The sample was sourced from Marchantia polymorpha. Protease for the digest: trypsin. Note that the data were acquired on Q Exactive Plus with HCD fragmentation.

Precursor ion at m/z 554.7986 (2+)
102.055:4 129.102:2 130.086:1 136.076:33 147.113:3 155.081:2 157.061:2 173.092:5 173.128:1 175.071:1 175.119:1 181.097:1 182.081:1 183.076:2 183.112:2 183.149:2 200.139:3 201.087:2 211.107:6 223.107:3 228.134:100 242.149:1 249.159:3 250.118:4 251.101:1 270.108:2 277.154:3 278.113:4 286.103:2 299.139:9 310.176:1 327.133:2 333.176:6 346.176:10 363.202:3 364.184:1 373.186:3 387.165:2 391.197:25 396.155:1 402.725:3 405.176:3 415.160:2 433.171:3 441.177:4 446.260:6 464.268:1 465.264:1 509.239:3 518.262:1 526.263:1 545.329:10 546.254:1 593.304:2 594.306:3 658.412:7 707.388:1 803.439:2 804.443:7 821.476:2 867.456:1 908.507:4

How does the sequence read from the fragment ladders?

Given a precursor m/z of 554.7986 and a charge of 2+, the neutral mass equals 1107.583 Da.

y-ion series, C-terminus onward, starting at 19.018 (water plus a proton):
y1 147.113: +128.095 = K
y? 333.176: +186.063 = a mass that would fit W, or A + D, or E + G
y? 446.260: +113.084 = L/I
y? 545.329: +99.069 = V
y? 658.412: +113.083 = L/I
y? 821.476: +163.064 = Y
y? 908.507: +87.031 = S
Subtracting the last y ion from MH+: 200.08 = a mass that would fit A + E

These singly charged ions give only part of the sequence: <gap 200.08>SYLVL<gap 186.063>K. Read L as L or I.

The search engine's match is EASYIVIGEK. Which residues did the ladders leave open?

EA weighs 200.080, for the gap of 200.08.
GE weighs 186.064, for the gap of 186.063.
The peptide's calculated mass is 1107.581 Da.

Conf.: 99%
Fragment matches: a1 (102.055); y1-H2O (129.102); y1-NH3 (130.086); imm(Y) (136.076); y1 (147.113); a2 (173.092); b2-H2O (183.076); b2 (201.087); b3-H2O (270.108); y3 (333.176); internal SYI-H2O (346.176); internal SYI (364.184); y7-NH3++ (402.725); b4-H2O (433.171); y4 (446.260); y5 (545.329); b5-H2O (546.254); y6 (658.412); y7-NH3 (804.443); y7 (821.476); y8 (908.507)